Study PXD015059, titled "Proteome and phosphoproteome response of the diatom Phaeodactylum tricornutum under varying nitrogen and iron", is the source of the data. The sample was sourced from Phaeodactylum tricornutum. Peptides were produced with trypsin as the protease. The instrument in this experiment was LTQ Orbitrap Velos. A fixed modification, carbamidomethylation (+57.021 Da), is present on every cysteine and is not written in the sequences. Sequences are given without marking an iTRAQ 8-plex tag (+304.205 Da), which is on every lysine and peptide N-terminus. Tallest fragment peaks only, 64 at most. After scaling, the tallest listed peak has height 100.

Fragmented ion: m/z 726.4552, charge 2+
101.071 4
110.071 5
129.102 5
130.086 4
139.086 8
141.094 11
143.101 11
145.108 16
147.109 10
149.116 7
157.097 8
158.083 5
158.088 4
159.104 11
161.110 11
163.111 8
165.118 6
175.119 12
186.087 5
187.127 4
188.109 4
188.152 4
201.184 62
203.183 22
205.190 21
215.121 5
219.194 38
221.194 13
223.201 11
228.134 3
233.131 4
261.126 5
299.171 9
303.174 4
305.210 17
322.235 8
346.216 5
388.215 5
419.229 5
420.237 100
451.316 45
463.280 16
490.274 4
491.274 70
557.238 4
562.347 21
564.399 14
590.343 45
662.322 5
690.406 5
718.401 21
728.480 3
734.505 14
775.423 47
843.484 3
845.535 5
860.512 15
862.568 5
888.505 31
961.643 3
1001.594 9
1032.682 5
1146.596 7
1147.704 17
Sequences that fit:
  DAVQGLIK [very strong, 99%]
Modifications: only the fixed ones; Formula: C51[13C]14H114N16[15N]2O18; Theoretical neutral mass: 1450.8969 Da; Mass error: -0.7 ppm; Backbone bonds with an ion: 7 of 7; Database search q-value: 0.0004; From protein: Lipoprotein, type 6 (PHATRDRAFT_54971, B7G935); Location: 246-253; Protein's organism: Phaeodactylum tricornutum; Observed mass: 1450.896 Da; Order taken from the database: none
Peak labels: 420.24 is b1; 491.27 is b2; 775.42 is b5; 590.34 is b3; 451.32 is y1; 888.51 is b6; 718.40 is b4; 562.35 is a3; 305.21 is tag ion; 463.28 is a2; 860.51 is a6; 734.51 is y4; 564.40 is y2; 1001.59 is b7; 299.17 is int. AVQ; 186.09 is int. QG; 862.57 is y5; 690.41 is a4; 845.54 is y5-17; 101.07 is Imm-Q; 228.13 is int. VQ